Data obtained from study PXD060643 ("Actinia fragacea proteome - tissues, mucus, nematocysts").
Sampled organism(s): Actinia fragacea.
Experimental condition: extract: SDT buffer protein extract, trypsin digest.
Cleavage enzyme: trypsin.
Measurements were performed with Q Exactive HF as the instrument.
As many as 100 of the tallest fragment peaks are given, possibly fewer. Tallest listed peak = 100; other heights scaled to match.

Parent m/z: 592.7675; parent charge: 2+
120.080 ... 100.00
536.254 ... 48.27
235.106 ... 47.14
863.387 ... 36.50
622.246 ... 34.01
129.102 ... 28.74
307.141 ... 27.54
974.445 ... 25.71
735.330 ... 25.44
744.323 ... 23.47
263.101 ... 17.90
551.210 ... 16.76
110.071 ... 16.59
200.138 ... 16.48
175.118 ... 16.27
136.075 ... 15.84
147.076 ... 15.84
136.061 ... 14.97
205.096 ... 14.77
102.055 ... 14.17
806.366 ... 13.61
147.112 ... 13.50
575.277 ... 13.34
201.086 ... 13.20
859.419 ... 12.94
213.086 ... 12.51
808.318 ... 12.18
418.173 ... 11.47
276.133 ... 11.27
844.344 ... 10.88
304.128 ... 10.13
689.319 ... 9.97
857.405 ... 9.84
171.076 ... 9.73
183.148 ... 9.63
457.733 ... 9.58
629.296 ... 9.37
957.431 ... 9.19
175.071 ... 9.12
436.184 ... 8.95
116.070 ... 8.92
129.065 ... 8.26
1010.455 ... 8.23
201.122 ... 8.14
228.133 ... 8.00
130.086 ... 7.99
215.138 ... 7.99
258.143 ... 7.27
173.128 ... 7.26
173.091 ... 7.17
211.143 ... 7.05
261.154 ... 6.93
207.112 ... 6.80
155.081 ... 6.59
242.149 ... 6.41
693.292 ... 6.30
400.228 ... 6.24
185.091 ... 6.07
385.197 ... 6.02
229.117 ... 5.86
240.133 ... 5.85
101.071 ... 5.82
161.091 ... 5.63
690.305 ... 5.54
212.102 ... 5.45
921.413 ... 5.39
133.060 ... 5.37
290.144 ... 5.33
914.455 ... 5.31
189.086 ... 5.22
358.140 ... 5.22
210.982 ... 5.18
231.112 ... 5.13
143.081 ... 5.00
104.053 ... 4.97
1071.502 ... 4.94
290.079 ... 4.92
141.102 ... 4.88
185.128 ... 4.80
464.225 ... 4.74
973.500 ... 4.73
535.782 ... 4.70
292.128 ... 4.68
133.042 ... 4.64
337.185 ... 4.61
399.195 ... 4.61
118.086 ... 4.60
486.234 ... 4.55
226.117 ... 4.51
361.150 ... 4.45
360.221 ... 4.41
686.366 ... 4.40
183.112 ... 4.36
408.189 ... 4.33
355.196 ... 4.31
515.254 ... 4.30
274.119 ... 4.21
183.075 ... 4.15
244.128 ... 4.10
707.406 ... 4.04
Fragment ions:
- 102.06: Imm-E
- 120.08: Imm-F
- 129.10: y1-H2O
- 130.09: y1-NH3
- 133.04: Imm-C(cam)
- 147.08: a2
- 147.11: y1
- 175.07: b2
- 242.15: GAL internal
- 274.12: SFG-H2O internal
- 276.13: FGA internal
- 292.13: SFG internal
- 304.13: b3-H2O
- 307.14: y2
- 361.15: b4-H2O
- 418.17: y3-H2O
- 436.18: y3
- 551.21: y4
- 622.25: y5
- 735.33: y6
- 806.37: y7
- 863.39: y8
- 1010.46: y9
Peptide matches: {"SSFGALADEC(+57.02)K": 0.99}
Formula: C49H77N13O19S | Mass error: +2.1 ppm | Intensity explained: 38% | Bond coverage: 9 of 10 | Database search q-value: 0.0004 | Protein: Prosaposin-like (LOC116298099, A0A6P8I3B0) | Position in protein: 95-105 | Residues whose order the peaks leave open: none